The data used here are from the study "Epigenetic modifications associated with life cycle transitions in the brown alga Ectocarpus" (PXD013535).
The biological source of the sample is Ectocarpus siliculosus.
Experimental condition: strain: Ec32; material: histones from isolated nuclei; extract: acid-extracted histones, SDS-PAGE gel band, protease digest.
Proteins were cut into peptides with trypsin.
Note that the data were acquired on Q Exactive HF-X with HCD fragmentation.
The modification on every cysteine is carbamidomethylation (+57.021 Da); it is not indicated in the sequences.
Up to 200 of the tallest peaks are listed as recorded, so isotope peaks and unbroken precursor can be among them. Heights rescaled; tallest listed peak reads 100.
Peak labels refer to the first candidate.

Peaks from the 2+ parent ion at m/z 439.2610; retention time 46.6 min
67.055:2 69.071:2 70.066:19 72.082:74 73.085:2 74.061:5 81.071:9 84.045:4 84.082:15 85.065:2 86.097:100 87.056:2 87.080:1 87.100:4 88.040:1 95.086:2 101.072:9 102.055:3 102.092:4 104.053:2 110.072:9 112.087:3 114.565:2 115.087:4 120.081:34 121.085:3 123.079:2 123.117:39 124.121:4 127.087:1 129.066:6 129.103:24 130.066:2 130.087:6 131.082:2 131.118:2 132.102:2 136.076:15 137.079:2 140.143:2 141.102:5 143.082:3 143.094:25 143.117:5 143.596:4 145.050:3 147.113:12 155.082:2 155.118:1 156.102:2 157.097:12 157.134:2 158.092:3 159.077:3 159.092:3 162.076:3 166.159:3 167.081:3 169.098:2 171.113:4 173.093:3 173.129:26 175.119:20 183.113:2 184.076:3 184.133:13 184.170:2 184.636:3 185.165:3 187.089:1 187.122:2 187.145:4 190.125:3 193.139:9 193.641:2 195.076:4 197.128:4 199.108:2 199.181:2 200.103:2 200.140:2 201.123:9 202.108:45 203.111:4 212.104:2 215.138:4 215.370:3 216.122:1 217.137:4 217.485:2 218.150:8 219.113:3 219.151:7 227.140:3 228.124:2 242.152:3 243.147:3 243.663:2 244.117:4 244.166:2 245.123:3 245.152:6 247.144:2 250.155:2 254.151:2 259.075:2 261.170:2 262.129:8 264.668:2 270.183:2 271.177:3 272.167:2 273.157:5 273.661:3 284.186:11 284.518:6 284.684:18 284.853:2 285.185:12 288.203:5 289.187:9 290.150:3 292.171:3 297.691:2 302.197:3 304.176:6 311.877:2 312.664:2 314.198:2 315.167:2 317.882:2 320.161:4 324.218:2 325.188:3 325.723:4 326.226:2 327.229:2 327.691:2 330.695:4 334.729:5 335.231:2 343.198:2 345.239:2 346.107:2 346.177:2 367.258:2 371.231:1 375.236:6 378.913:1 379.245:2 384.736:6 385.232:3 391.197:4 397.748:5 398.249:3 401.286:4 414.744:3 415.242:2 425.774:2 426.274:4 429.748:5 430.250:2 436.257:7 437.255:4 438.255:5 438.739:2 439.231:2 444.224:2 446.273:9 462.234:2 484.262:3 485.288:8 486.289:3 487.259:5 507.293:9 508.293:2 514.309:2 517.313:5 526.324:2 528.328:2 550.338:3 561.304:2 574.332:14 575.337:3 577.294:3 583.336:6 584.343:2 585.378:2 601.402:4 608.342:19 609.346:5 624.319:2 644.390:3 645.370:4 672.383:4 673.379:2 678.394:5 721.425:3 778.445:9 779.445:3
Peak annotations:
mz,ion
72.082,imm V
73.085,imm V M+1
74.061,imm T
84.082,imm K-NH3
86.097,imm L/I
87.100,imm L/I M+1
120.081,imm F
121.085,imm F M+1
129.103,a2
130.087,y1-NH3
147.113,y1
157.097,b2
200.140,y2-H2O
201.123,y2-NH3
218.150,y2
254.151,y5++
270.183,b3
271.177,y3-H2O
289.187,y3
290.150,internal-AFA
320.161,internal-TAF
343.198,internal-GITA
371.231,b4
391.197,internal-TAFA
436.257,y4
507.293,y5
508.293,y5 M+1
608.342,y6
609.346,y6 M+1
721.425,y7
778.445,y8
779.445,y8 M+1
Suggested sequence: VGITAFAAK [99%]
Elemental formula: C41H68N10O11
Calculated monoisotopic mass: 876.5069 Da
Error: +0.6 ppm
Share of listed intensity explained: 35%
Source protein: Glycine cleavage system H protein (GCSH, D7G1U2)
Location: 68-76
Protein's organism: Ectocarpus siliculosus
Residues the ladder does not order: none